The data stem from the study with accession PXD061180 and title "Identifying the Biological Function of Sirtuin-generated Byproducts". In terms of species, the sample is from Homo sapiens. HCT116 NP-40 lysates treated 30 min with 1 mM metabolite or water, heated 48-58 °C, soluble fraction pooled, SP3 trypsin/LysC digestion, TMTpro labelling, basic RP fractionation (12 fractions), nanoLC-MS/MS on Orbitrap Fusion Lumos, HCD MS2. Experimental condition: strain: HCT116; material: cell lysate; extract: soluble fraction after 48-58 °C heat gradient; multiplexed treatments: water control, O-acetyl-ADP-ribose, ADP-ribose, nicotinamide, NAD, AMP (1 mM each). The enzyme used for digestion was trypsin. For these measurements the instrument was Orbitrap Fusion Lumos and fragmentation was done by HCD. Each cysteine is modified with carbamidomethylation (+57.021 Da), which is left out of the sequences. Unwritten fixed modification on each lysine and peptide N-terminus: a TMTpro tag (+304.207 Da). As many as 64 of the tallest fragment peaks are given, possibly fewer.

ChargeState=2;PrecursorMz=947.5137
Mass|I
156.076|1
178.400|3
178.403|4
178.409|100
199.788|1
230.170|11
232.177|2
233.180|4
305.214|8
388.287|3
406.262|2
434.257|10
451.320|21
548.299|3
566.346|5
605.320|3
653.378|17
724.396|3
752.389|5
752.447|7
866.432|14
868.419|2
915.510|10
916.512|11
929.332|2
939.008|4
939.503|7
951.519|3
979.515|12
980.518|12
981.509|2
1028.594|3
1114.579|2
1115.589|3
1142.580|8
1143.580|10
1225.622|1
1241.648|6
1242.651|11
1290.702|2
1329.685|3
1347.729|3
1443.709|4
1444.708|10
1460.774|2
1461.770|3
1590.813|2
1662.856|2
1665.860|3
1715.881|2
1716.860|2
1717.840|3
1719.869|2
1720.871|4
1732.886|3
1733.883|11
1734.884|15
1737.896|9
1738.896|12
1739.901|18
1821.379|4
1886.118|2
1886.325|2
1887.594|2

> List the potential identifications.
ENGFNIYVSDK 99%

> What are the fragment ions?
451.320,y1 +K
566.346,y2 +D
653.378,y3 +S
752.447,y4 +V
915.510,y5 +Y
1028.594,y6 +I
1460.774,y10
434.257,b1 +E
548.299,b2 +N
605.320,b3 +G
752.389,b4 +F
866.432,b5 +N
979.515,b6 +I
1142.580,b7 +Y
1241.648,b8 +V
1443.709,b10 +SD
406.262,a1
724.396,a4
951.519,a6
1114.579,a7
939.008,parent-NH3^2
305.214,cleaved tag
916.512,y5+i
939.503,parent-NH3^2+i
980.518,b6+i
1143.580,b7+i
1461.770,y10+i

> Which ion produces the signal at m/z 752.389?
m/z 752.389 is labelled b4, which refers to the first 4 residues (ENGF), charge 1+.

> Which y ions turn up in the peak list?
y1, y2, y3, y4, y5, y6 and y10.